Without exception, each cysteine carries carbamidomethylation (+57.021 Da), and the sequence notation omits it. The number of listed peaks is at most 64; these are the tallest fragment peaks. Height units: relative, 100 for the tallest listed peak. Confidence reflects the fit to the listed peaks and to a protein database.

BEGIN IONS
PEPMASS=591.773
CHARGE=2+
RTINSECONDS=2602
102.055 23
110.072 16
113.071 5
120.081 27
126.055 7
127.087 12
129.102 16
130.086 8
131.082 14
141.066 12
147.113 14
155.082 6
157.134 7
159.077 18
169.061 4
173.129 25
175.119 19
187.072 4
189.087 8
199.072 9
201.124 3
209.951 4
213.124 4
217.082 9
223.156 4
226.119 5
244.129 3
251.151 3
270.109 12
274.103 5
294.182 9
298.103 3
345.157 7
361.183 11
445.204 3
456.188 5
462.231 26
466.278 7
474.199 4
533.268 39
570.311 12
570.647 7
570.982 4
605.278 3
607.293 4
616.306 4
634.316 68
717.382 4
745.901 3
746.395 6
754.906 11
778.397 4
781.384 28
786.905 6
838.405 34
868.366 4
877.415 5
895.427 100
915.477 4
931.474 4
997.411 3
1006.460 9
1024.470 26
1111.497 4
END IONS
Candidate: ASEGGFTATGQ(deam)R 0.99
Calculated mass: 1181.5313 Da
Taxon: Homo sapiens
Labelled peaks: y9 895.427, y6 634.316, y5 533.268, y8 838.405, y7 781.384, imm. F 120.081, y10 1024.470, y4 462.231, imm. E 102.055, y1 175.119, b2 159.077, a2 131.082, b3-H2O 270.109, b2-H2O 141.066, y3 361.183, y10-H2O 1006.460, SE-H2O internal 199.072, SE internal 217.082, SE-CO internal 189.087, y9-H2O 877.415, SEG internal 274.103, EG internal 187.072, y6-H2O 616.306, y11 1111.497, EG-H2O internal 169.061, y4-NH3 445.204

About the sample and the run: Source species: Homo sapiens. Experimental condition: material: stimulated saliva; extract: LysC and trypsin digest; method: nano-LC C18 reversed phase, Q Exactive HF, top12 DDA HCD. Fragmentation was done with HCD.